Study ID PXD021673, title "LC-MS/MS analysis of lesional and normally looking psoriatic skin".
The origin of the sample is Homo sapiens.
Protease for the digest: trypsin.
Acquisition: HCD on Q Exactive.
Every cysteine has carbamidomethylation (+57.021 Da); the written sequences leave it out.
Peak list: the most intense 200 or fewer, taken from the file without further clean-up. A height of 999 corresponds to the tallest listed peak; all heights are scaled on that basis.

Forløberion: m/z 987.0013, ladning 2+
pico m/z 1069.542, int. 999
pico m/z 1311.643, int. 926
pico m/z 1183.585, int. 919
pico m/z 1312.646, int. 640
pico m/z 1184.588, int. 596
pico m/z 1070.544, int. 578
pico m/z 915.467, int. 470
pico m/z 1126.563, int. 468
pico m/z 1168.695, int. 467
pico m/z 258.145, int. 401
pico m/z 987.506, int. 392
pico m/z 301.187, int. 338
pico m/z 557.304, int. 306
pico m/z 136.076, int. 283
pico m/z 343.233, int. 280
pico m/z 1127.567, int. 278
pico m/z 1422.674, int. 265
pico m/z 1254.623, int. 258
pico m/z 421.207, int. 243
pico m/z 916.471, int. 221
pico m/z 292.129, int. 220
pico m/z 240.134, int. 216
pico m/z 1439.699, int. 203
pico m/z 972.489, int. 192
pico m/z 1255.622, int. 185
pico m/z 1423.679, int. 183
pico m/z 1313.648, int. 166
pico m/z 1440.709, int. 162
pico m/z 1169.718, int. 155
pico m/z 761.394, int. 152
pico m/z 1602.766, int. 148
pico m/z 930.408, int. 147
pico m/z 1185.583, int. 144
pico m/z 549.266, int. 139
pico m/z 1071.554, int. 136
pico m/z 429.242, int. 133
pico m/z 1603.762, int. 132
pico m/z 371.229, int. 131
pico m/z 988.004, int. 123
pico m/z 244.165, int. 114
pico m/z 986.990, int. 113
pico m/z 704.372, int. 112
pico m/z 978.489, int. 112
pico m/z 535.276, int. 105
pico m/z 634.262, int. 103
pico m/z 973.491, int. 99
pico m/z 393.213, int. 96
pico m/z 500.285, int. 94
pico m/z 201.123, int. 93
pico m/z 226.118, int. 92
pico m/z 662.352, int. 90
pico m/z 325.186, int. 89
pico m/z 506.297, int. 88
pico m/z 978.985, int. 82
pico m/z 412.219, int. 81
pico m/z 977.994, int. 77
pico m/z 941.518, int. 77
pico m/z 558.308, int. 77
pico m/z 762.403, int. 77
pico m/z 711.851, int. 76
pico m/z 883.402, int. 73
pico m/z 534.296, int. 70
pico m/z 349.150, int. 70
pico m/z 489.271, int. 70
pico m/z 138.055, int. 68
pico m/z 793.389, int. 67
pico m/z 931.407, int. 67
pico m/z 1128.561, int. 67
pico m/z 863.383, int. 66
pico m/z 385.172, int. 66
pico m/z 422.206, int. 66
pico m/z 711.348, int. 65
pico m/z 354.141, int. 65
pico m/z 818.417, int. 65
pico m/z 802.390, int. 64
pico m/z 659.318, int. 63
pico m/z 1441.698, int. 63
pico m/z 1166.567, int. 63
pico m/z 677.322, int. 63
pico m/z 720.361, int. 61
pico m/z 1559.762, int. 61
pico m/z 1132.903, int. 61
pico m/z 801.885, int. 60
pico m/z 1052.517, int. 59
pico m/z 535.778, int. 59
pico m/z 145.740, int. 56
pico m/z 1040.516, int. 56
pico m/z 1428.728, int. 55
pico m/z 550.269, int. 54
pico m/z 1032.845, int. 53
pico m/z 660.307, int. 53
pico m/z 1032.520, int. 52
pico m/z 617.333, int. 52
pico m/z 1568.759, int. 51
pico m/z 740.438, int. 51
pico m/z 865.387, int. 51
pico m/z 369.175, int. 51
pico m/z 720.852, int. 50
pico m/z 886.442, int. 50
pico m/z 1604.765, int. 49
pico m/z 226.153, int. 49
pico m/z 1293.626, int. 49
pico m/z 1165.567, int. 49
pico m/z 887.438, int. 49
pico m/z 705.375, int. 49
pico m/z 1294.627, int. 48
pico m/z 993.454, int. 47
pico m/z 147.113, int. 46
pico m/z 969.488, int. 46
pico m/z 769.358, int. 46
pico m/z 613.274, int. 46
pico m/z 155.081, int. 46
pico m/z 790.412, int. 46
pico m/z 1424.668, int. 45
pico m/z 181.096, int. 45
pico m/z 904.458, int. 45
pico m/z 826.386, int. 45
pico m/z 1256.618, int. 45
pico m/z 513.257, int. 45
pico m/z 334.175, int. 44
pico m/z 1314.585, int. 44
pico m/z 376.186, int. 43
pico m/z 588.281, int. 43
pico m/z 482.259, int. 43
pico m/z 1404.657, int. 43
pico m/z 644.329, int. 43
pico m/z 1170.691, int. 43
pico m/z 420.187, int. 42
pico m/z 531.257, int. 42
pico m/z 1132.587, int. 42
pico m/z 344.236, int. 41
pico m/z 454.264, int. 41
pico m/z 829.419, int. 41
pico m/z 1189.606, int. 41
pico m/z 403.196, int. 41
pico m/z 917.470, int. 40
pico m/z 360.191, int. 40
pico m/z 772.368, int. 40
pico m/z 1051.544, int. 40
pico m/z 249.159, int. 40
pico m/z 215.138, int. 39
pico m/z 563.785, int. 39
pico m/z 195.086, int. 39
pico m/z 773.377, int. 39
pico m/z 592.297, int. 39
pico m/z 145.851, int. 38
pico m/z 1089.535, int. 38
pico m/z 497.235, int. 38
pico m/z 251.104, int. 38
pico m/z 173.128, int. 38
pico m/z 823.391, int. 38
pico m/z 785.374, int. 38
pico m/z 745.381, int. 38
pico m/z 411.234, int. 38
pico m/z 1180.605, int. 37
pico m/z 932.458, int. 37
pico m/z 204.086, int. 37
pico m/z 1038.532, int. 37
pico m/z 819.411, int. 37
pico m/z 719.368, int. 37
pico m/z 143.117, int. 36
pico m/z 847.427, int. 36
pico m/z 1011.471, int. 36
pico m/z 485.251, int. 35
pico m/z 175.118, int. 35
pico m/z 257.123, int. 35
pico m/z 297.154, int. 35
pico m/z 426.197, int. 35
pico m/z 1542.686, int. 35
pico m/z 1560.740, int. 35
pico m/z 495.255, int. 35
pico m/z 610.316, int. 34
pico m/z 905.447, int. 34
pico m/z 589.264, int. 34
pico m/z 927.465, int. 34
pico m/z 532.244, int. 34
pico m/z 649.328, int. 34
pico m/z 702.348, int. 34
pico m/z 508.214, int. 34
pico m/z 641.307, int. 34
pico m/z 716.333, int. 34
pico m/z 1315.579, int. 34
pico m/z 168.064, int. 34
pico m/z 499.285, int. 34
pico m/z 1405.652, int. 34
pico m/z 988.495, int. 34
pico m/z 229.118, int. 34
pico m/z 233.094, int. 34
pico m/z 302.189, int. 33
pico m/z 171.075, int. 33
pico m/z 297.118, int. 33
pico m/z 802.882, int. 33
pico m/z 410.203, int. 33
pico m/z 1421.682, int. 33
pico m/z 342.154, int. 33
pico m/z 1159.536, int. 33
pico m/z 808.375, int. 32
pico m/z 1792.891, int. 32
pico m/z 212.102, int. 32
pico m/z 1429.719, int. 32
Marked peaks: immonium Y (136.076); y1 (147.113); int. GP (155.081); a2 (173.128); b2 (201.123); int. GGP (212.102); y2-H2O (226.153); b3-H2O (240.134); y2 (244.165); int. QGA (257.123); b3 (258.145); int. YQ (292.129); y3 (301.187); y3 13C (302.189); int. GLY (334.175); a4 (343.233); a4 13C (344.236); int. YQG (349.150); b4 (371.229); y4-H2O (411.234); y4-NH3 (412.219); int. YQGA (420.187); int. SGLY (421.207); int. SGLY 13C (422.206); y4 (429.242); y5 (500.285); a5 (506.297); b5 (534.296); y12++ (535.276); y12++ 13C (535.778); y6 (557.304); y6 13C (558.308); y13++ (563.785); y14++ (592.297); b6 (662.352); b7-NH3 (702.348); y7 (704.372); y7 13C (705.375); b7 (719.368); y17++ (720.361); y8 (761.394); y8 13C (762.403); b8 (790.412); y18++ (801.885); y18++ 13C (802.390); y9 (818.417); b9-H2O (829.419); b9 (847.427); b10-H2O (886.442); b10-H2O 13C (887.438); b10 (904.458); y10 (915.467); y10 13C (916.471); y10 13C2 (917.470); y11 (972.489); y11 13C (973.491); p-H2O++ (977.994); p-NH3++ (978.489); p-NH3++ 13C (978.985); p++ (986.990); b12-H2O (1040.516); y12-NH3 (1052.517); y12 (1069.542); y12 13C (1070.544); y12 13C2 (1071.554); y13 (1126.563); y13 13C (1127.567); y13 13C2 (1128.561); y14-NH3 (1166.567); y14 (1183.585); y14 13C (1184.588); y14 13C2 (1185.583); y15 (1254.623); y15 13C (1255.622); y15 13C2 (1256.618); y16 (1311.643); y16 13C (1312.646); y16 13C2 (1313.648); y17-NH3 (1422.674); y17-NH3 13C (1423.679); y17 (1439.699); y17 13C (1440.709); y18 (1602.766); y18 13C (1603.762); y18 13C2 (1604.765)
Peptide: ISGLYQGAGGPGPGGFGAQGPK - firm, 99%
Modified residues: none
Chemical formula: C88H133N25O27
Theoretical neutral mass: 1971.9803 Da
Precursor mass error: +3.9 ppm
Intensity explained: 69%
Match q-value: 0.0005
Organism: Homo sapiens